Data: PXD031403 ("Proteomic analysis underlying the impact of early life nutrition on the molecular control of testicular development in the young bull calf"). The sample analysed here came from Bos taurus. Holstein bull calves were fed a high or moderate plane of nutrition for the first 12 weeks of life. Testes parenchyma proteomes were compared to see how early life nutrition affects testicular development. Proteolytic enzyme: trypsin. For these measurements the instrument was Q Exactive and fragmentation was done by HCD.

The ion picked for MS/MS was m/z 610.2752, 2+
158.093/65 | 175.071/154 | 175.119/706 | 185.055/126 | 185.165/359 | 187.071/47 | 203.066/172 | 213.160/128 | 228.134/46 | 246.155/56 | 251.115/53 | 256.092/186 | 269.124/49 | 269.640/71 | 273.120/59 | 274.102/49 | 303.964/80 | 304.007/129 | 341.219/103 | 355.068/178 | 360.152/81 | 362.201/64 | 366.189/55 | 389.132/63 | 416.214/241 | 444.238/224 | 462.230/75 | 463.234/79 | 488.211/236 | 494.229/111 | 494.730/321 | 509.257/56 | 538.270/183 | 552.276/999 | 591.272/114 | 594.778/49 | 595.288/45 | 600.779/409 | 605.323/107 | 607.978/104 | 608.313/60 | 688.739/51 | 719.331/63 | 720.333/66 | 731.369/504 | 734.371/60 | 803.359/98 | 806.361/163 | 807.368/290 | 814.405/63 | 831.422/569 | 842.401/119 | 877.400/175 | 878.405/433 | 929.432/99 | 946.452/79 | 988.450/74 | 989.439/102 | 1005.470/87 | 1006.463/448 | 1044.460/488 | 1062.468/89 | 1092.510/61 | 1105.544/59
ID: DSADPEGSVSQK
Confidence: high
Modified residues: none; Molecular formula: C48H78N14O23; Precursor mass error: -0.5 ppm; Matched intensity: 21%; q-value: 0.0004; Precursor neutral mass: 1218.536 Da
Ions assigned: y8+ at 831.422; y8++ at 416.214; y4-NH3+ at 444.238; b3-H2O+ at 256.092; b2+ at 203.066; a2+ at 175.071; b2-H2O+ at 185.055; y6+ at 605.323; y9-NH3+ at 929.432; y9+ at 946.452; y3+ at 362.201; b4+ at 389.132; y8-NH3+ at 814.405; y7+ at 734.371; b3+ at 274.102